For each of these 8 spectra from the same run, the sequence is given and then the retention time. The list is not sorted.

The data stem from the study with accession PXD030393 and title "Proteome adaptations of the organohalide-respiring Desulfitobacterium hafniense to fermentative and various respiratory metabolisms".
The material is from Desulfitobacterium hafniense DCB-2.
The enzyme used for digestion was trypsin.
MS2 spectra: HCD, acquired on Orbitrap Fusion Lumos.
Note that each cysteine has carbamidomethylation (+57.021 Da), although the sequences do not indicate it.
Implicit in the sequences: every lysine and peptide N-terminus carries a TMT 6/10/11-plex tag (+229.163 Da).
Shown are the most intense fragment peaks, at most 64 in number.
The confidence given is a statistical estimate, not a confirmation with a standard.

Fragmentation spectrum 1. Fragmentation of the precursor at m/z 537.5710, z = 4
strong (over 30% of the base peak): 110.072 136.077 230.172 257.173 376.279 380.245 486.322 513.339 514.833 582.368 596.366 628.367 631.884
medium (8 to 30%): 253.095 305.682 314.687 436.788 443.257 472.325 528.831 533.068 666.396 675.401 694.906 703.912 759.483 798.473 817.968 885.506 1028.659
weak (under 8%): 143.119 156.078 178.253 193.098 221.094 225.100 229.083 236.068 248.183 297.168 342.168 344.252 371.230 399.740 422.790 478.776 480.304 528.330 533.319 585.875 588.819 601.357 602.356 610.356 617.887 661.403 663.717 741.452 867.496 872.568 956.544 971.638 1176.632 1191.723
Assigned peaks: y1+ 376.28, y2+ 513.34, y2++ 257.17, y3+ 628.37, y3++ 314.69, y4+ 741.45, y4++ 371.23, y5+ 798.47, y5++ 399.74, y6+ 885.51, y6++ 443.26, y7+ 956.54, y7++ 478.78, y9+ 1176.63, y9++ 588.82, b3+ 759.48, b3++ 380.25, b4+ 872.57, b4++ 436.79, b5+ 971.64, b5++ 486.32, b6+ 1028.66, b6++ 514.83, b7+ 1191.72, b7++ 596.37, b8++ 631.88, b9++ 675.40, b10++ 703.91, b12++ 817.97, y3-H2O+ 610.36, y3-H2O++ 305.68, y6-H2O+ 867.50, b9-H2O++ 666.40, b10-H2O++ 694.91, parent-H2O++++ 533.07, parent-NH3++++ 533.32, internal-GY-CO 193.10, internal-GY 221.09, internal-DH-CO 225.10, internal-DH 253.10, imm. H 110.07, imm. Y 136.08, whole tag 230.17
Best candidate: KGDLVGYASGLDHK - secure, 99%
Elution time: 79.6 minutes

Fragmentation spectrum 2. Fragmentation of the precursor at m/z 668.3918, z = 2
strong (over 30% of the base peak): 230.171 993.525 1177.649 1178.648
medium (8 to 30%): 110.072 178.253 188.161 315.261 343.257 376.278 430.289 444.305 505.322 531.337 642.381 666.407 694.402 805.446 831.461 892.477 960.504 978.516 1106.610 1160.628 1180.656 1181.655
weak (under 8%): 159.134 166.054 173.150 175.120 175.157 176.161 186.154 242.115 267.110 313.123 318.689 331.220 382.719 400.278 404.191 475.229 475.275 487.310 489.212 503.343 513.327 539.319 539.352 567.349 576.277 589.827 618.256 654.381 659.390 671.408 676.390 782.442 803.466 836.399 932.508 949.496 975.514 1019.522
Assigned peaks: y1+ 376.28, y2+ 505.32, y3+ 642.38, y4+ 805.45, y5+ 892.48, y6+ 993.53, b1+ 343.26, b2+ 444.31, b3+ 531.34, b4+ 694.40, b5+ 831.46, b6+ 960.50, y2-H2O+ 487.31, y6-H2O+ 975.51, b3-H2O+ 513.33, b4-H2O+ 676.39, a1+ 315.26, a3+ 503.34, a4+ 666.41, a5+ 803.47, a6+ 932.51, parent-H2O++ 659.39, internal-HE 267.11, internal-TSYH 489.21, imm. H 110.07, whole tag 230.17
Best candidate: ITSYHEK - secure, 99%
Elution time: 57.7 minutes

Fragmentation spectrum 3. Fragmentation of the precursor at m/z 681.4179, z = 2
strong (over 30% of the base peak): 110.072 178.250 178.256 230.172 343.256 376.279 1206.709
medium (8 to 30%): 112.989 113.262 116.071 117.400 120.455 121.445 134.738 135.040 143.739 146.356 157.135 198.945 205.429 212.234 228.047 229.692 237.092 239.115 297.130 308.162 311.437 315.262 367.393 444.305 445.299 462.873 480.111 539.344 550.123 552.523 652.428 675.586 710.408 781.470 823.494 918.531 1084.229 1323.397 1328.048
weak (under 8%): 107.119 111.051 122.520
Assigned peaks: y1+ 376.28, y2+ 539.34, y3+ 652.43, y4+ 781.47, y5+ 918.53, b1+ 343.26, b2+ 444.31, b4+ 710.41, b5+ 823.49, a1+ 315.26, imm. H 110.07, whole tag 230.17
Best candidate: ITHELYK - secure, 99%
Elution time: 69.4 minutes

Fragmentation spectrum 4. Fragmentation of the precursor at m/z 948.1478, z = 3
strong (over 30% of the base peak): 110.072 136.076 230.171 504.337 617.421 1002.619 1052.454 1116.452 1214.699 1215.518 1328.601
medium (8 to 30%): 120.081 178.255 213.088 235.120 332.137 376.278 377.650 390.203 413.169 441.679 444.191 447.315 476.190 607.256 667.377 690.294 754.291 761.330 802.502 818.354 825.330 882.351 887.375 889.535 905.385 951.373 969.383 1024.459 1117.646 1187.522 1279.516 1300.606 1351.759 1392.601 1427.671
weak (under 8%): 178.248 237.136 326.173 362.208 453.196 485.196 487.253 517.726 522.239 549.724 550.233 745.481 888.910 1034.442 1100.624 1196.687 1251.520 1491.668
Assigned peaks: y1+ 376.28, y2+ 447.32, y3+ 504.34, y4+ 617.42, y5+ 745.48, y6+ 802.50, y7+ 889.54, y8+ 1002.62, y9+ 1117.65, y10+ 1214.70, y11+ 1351.76, b1+ 390.20, b2+ 550.23, b3+ 607.26, b4+ 754.29, b5+ 825.33, b6+ 882.35, b7+ 969.38, b8+ 1116.45, b9+ 1279.52, b10+ 1392.60, b11+ 1491.67, y9-NH3+ 1100.62, y10-H2O+ 1196.69, y11-H2O++ 667.38, b4-CH4SO+ 690.29, b5-CH4SO+ 761.33, b6-CH4SO+ 818.35, b7-CH4SO+ 905.39, b7-H2O+ 951.37, b8-CH4SO+ 1052.45, b9-CH4SO+ 1215.52, b10-CH4SO+ 1328.60, b11-CH4SO+ 1427.67, a1+ 362.21, a2+ 522.24, a9+ 1251.52, internal-PD 213.09, internal-HP 235.12, internal-VH 237.14, internal-PDL 326.17, imm. H 110.07, imm. F 120.08, imm. Y 136.08, whole tag 230.17
Best candidate: CCGM[Oxidation]AGSFYLVHPDLSGQIGAK - secure, 99%
Elution time: 93.4 minutes

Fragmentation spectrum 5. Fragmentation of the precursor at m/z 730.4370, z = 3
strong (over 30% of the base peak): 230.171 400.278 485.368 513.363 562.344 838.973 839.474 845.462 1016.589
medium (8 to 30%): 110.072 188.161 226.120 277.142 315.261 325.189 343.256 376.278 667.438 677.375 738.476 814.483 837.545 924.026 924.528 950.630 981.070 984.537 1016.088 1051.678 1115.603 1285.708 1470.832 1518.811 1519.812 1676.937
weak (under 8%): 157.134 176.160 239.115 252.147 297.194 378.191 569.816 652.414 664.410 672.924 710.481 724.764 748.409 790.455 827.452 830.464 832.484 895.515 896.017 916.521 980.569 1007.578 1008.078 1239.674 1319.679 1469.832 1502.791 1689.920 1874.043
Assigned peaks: y1+ 376.28, y3+ 562.34, y4+ 677.38, y5+ 748.41, y6+ 845.46, y8++ 569.82, y9+ 1239.67, y14+ 1676.94, y14++ 838.97, y15++ 895.52, y16++ 924.03, b1+ 343.26, b2+ 400.28, b3+ 513.36, b5+ 667.44, b6+ 738.48, b7+ 837.55, b8+ 950.63, b9+ 1051.68, b11++ 672.92, b14++ 814.48, y6-H2O+ 827.45, y7-NH3+ 984.54, y14-NH3++ 830.46, b11-NH3++ 664.41, a1+ 315.26, a3+ 485.37, a6+ 710.48, parent-NH3+++ 724.76, internal-PGA 226.12, internal-TH 239.12, internal-GLPG 325.19, imm. H 110.07, whole tag 230.17, y14++ isotope 839.47, y15++ isotope 896.02, y16++ isotope 924.53
Best candidate: IGLPGAVLTHRPADGEK - secure, 99%
Elution time: 81.6 minutes

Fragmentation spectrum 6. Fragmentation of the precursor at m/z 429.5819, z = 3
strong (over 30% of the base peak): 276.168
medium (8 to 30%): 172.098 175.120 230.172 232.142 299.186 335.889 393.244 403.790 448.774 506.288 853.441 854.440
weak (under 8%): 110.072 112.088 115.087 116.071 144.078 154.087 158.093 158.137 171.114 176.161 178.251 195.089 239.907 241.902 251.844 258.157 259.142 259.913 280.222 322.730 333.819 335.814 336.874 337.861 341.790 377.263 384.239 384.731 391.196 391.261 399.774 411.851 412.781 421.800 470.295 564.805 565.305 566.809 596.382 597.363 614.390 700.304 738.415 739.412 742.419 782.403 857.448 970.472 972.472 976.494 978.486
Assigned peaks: y1+ 175.12, y2+ 276.17, y3+ 391.20, y6+ 700.30, b2++ 322.73, b3++ 391.26, b4++ 448.77, b5++ 506.29, y1-NH3+ 158.09, y2-H2O+ 258.16, y2-NH3+ 259.14, internal-GH 195.09, imm. H 110.07, imm. R-NH3 112.09, whole tag 230.17
Best candidate: KGHDDTR - secure, 99%
Elution time: 32.8 minutes

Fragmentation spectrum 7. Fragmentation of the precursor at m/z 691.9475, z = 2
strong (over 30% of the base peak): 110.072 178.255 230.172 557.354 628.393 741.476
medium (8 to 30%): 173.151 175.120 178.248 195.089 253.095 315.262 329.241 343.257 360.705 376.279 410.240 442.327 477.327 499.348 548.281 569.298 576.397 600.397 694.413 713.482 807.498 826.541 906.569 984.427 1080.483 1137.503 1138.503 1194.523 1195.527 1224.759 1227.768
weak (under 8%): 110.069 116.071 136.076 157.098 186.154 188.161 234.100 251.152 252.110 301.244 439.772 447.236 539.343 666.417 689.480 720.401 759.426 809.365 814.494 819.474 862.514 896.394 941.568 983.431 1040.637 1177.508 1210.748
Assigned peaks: y1+ 376.28, y2+ 477.33, y3+ 576.40, y4+ 689.48, y5+ 826.54, y6+ 941.57, y7+ 1040.64, b1+ 343.26, b2+ 442.33, b3+ 557.35, b4+ 694.41, b5+ 807.50, b6+ 906.57, b3-H2O+ 539.34, a1+ 315.26, a4+ 666.42, imm. H 110.07, whole tag 230.17
Best candidate: IVDHIVTK - secure, 99%
Elution time: 76.0 minutes

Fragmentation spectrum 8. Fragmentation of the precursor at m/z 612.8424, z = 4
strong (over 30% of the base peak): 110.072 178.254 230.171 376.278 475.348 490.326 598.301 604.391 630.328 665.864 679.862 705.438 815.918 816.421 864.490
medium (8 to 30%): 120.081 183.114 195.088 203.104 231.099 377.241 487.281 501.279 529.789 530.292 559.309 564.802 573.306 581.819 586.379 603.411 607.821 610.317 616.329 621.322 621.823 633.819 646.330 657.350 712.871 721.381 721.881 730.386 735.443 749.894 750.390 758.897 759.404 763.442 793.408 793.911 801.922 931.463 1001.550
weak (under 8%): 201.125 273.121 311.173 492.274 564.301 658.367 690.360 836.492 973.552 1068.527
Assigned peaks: y1+ 376.28, y2+ 475.35, y3+ 604.39, y4+ 705.44, b1+ 377.24, b2+ 490.33, b3+ 603.41, b4+ 763.44, b5+ 864.49, b6+ 1001.55, b6++ 501.28, b7++ 529.79, b8++ 573.31, b9++ 630.33, b10++ 679.86, b11++ 730.39, b12++ 758.90, b13++ 815.92, y3-H2O+ 586.38, b6-H2O++ 492.27, b8-H2O++ 564.30, b9-H2O++ 621.32, b11-H2O++ 721.38, b12-H2O++ 749.89, b12-NH3++ 750.39, a4+ 735.44, a5+ 836.49, a6+ 973.55, internal-VT-H2O 183.11, internal-HG 195.09, internal-VT 201.13, internal-TE-CO 203.10, internal-TE 231.10, internal-TGN 273.12, imm. H 110.07, imm. F 120.08, whole tag 230.17, b7++ isotope 530.29, b9-H2O++ isotope 621.82, b11-H2O++ isotope 721.88, b12++ isotope 759.40, b13++ isotope 816.42
Best candidate: FLICTHGSNVTGNITEVK - secure, 99%
Elution time: 91.5 minutes